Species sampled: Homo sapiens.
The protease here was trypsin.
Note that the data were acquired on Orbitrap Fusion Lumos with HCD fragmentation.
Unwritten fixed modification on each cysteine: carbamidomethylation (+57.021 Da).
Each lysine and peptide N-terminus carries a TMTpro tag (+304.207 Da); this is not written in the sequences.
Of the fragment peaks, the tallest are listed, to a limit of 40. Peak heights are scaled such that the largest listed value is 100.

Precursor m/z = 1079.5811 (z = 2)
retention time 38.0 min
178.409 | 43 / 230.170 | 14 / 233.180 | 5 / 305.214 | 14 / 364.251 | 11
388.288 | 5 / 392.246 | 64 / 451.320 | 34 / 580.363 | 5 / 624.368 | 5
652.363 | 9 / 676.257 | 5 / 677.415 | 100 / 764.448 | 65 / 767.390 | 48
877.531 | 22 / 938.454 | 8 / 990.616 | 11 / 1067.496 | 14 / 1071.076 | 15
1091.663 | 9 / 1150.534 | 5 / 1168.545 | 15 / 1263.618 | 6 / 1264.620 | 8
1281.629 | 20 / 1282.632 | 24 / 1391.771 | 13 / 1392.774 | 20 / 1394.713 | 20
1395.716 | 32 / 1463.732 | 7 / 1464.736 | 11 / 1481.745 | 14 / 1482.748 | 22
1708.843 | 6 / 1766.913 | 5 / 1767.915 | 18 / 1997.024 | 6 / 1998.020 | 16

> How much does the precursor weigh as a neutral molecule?
2157.148 Da, the result of (m/z minus 1.00728) times 2.

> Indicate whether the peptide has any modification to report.
None.

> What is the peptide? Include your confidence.
#1 SPYDGNETLLSPEK (near certain)

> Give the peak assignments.
- y3, 677.42
- y4, 764.45
- b1, 392.25
- b4, 767.39
- y1, 451.32
- b10 13C, 1395.72
- b9 13C, 1282.63
- b11 13C, 1482.75
- y5, 877.53
- b9, 1281.63
- b10, 1394.71
- y10 13C, 1392.77
- b8, 1168.55
- p-NH3 2+, 1071.08
- intact tag, 305.21
- b7, 1067.50
- b11, 1481.75
- y10, 1391.77
- b11-H2O 13C, 1464.74
- y6, 990.62
- a1, 364.25
- y7, 1091.66
- b3, 652.36
- b9-H2O 13C, 1264.62
- b6, 938.45
- b11-H2O, 1463.73
- b9-H2O, 1263.62
- b8-H2O, 1150.53
- y2, 580.36
- y13, 1766.91
- a3, 624.37
- int PYDGNE, 676.26

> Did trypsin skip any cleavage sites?
None were missed.

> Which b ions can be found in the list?
b1, b3, b4, b6, b7, b8, b9, b10 and b11.

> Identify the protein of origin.
Queuine tRNA-ribosyltransferase catalytic subunit 1 (QTRT1, Q9BXR0), residues 129 to 142.